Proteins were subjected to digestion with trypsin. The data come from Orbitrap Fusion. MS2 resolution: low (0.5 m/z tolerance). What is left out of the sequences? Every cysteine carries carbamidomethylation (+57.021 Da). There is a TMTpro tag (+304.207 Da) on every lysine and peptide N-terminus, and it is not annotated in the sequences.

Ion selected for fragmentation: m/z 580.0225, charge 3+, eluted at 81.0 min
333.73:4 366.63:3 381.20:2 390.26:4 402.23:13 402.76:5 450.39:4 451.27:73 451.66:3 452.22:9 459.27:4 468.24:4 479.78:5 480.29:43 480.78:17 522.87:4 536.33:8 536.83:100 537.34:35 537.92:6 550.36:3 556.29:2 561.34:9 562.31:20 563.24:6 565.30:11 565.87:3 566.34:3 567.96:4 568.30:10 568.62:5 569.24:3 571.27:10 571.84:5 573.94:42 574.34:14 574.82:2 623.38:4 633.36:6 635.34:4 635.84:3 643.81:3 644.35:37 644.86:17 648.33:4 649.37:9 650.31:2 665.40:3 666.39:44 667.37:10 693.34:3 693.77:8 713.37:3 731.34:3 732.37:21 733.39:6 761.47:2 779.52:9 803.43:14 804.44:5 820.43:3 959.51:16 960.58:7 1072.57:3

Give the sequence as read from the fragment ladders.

Precursor m/z 580.0225 at 3+ works out to 1737.046 Da neutral mass.

y series, C-terminal residue first, counted from water plus a proton (19.018):
y1 451.27: +432.25 = K(+304.21)
y3 666.39: +215.12 = perhaps N + T, or Q + S (order unknown)
y4 779.52: +113.13 = L/I
Interval from the last y ion to the full peptide (MH+): 958.53 = a gap of unknown composition

b-ion ladder, read starting at the N-terminus, from a single proton (1.007):
b2 562.31: +561.30 = perhaps A + W, or C(+57.02) + P, or E + Q, or R + T, after taking off the terminal +304.21 (order unknown)
b3 633.36: +71.05 = A
b4 732.37: +99.01 = V
b5 803.43: +71.06 = A
b6 959.51: +156.08 = R
b7 1072.57: +113.06 = L/I
Gap between the last b ion and the whole peptide (MH+, less water): 647.47 = a gap of unknown composition

These steps get as far as [gap 561.30]AVARL[gap 215.12]K, leaving the gaps open. I and L are not distinguished.

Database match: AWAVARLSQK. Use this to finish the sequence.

561.30 = [+304.2071]-AW (calculated 561.324)
215.12 = SQ (calculated 215.091)
Peptide mass: 1737.055 Da (calculated).

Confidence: 99%
Identified fragments:
451.27 → y1
666.39 → y3
779.52 → y4
390.26 → y4++
468.24 → y5++
562.31 → b2
633.36 → b3
732.37 → b4
803.43 → b5
402.23 → b5++
959.51 → b6
480.29 → b6++
1072.57 → b7
536.83 → b7++
644.35 → b9++
561.34 → y2-H2O
648.33 → y3-H2O
649.37 → y3-NH3
761.47 → y4-H2O
571.27 → b8-H2O++
573.94 → p-H2O+++
563.24 → b2 13C
650.31 → y3-NH3 13C
667.37 → y3 13C
733.39 → b4 13C
804.44 → b5 13C
960.58 → b6 13C